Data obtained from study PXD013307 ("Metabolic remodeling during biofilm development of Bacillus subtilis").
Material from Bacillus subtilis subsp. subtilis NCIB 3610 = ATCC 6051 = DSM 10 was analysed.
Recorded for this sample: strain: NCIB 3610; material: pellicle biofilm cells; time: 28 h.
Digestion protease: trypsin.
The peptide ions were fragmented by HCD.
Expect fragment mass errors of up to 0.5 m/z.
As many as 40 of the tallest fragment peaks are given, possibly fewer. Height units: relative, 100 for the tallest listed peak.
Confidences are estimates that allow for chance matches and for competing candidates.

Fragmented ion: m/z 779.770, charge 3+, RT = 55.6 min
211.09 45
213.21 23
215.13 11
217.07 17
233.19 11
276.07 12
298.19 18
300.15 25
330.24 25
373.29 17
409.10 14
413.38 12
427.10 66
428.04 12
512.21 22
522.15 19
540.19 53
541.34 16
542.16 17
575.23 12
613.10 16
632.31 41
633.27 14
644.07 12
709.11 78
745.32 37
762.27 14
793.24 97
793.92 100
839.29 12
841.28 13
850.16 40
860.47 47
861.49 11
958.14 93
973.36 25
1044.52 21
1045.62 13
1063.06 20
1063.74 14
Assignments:
ion	m/z
b2	213.21
y2	276.07
y6^2	373.29
y4	575.23
y5	632.31
y5 iso1	633.27
y11^2	644.07
y19^3	709.11
y6	745.32
y14^2	793.92
y15^2	850.16
y7	860.47
y7 iso1	861.49
y17^2	958.14
y8	973.36
y9	1044.52
y9 iso1	1045.62
y19^2	1063.06
Candidate: IVPISEIPSDLEAIDIGTK(+70.04)TR, 35%
Precursor neutral mass: 2336.288 Da